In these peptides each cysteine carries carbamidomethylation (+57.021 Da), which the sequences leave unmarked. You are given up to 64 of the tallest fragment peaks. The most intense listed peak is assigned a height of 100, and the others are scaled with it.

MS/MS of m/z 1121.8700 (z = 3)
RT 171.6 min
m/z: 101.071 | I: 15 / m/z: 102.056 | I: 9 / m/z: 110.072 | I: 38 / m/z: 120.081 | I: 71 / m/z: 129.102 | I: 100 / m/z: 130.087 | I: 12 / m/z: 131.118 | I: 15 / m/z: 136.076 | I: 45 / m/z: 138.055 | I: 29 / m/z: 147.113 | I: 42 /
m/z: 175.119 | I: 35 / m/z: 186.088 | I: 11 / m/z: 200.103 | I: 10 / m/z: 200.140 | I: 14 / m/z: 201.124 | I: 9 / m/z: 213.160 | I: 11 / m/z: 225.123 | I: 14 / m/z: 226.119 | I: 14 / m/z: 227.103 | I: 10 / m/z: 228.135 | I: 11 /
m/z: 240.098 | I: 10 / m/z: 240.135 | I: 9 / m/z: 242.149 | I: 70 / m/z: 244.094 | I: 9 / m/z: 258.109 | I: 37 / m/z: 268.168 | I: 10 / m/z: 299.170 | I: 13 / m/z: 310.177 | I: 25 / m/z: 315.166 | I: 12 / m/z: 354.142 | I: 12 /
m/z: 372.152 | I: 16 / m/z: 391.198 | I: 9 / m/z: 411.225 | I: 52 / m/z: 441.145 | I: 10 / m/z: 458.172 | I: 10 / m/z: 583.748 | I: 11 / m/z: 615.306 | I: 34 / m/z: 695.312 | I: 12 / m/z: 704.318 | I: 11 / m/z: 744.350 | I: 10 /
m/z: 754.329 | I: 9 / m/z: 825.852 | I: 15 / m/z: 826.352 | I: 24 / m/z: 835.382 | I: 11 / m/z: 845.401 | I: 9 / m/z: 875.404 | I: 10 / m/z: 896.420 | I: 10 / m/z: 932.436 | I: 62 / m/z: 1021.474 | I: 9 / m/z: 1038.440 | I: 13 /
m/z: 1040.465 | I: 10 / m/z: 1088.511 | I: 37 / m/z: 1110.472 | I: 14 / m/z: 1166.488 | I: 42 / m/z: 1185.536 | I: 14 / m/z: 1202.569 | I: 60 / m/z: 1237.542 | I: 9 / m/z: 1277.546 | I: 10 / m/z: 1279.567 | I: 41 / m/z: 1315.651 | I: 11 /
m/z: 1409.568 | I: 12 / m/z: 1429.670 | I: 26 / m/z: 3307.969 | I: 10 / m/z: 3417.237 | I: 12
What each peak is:
* 147.11 = y1
* 310.18 = y2
* 411.23 = y3
* 615.31 = y5
* 744.35 = y6
* 845.40 = y7
* 932.44 = y8
* 1088.51 = y10
* 1202.57 = y11
* 1315.65 = y12
* 1429.67 = y13
* 242.15 = b2
* 1038.44 = b9
* 1166.49 = b11
* 583.75 = b11²⁺
* 1279.57 = b12
* 704.32 = b13²⁺
* 825.85 = b16²⁺
* 875.40 = b17²⁺
* 129.10 = y1-H2O
* 130.09 = y1-NH3
* 1185.54 = y11-NH3
* 225.12 = b2-NH3
* 695.31 = b13-H2O²⁺
* 186.09 = internal AN
* 200.10 = internal QA
* 200.14 = internal NI-CO
* 213.16 = internal VL
* 228.14 = internal NI
* 240.10 = internal QE-H2O
* 244.09 = internal AGD
* 258.11 = internal QE
* 299.17 = internal GLQ
* 372.15 = internal QAGD
* 101.07 = Imm-Q
* 102.06 = Imm-E
* 110.07 = Imm-H
* 120.08 = Imm-F
* 136.08 = Imm-Y
* 826.35 = b16²⁺ 13C
Interpretation: IQEDSPAHCAGLQAGDVLANINGVSTEGFTYK with an M+1 precursor - 0.90
Modifications: only the fixed ones
Elemental formula: C144H224N40O51S
Intensity explained: 78%
Cleavages seen: 18 of 31
Protein: Cytohesin-interacting protein (CYTIP, O60759)
Location: 114-145
Measured neutral mass: 3362.588 Da (M+1 peak)
Residues whose order the peaks leave open: I1-Q2, E3-C9, A10-G11, A14-D16, L18-A19, G23-V24, G28-F29

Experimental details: The specimen is from Homo sapiens. Sample details: material: peripheral blood mononuclear cells; treatment: inflammatory stimulation; extract: cytoplasmic protein fraction; method: Q Exactive, shotgun LC-MS/MS. Proteins were subjected to digestion with trypsin. Spectra were acquired by HCD fragmentation.